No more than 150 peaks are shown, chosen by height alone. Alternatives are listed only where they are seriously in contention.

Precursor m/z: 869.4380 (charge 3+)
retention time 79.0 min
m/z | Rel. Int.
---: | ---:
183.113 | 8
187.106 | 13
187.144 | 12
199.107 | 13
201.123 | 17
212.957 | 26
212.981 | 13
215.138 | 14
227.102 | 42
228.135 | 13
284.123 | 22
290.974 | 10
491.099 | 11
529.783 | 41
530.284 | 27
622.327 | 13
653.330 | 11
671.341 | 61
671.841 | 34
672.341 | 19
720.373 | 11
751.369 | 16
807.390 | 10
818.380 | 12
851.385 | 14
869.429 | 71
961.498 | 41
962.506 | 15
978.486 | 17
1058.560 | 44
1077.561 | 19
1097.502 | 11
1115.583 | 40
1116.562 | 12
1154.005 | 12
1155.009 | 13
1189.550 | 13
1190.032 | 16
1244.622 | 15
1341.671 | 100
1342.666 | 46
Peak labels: y5 622.327 | y6 751.369 | y8 961.498 | y9 1058.560 | y9++ 529.783 | y10 1115.583 | y11 1244.622 | y12 1341.671 | y12++ 671.341 | b2 187.106 | internal-LT-CO 187.144 | internal-PE-CO 199.107 | internal-LT 215.138 | internal-PE 227.102 | internal-NI 228.135 | internal-PEG 284.123 | y9++ 13C 530.284 | y12++ 13C 671.841 | y12++ 13C2 672.341 | y8 13C 962.506 | y12 13C 1342.666
Best hit: SVSFSSQLTTNIPEGPPIENYIGR
Est. probability: 90%
Modified residues: none | Elemental formula: C115H180N30O39 | Theoretical neutral mass: 2605.3024 Da | Precursor error: -3.9 ppm | Share of listed intensity explained: 66% | Bonds covered: 8 of 23

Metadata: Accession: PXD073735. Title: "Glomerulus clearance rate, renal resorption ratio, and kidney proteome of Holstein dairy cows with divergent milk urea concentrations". Sample species: Bos taurus. Sample details: strain: German Holstein; material: kidney cortex and medulla; medium: total mixed ration, 15% crude protein. The peptides come from proteins digested with trypsin. The spectra were recorded on Q Exactive HF.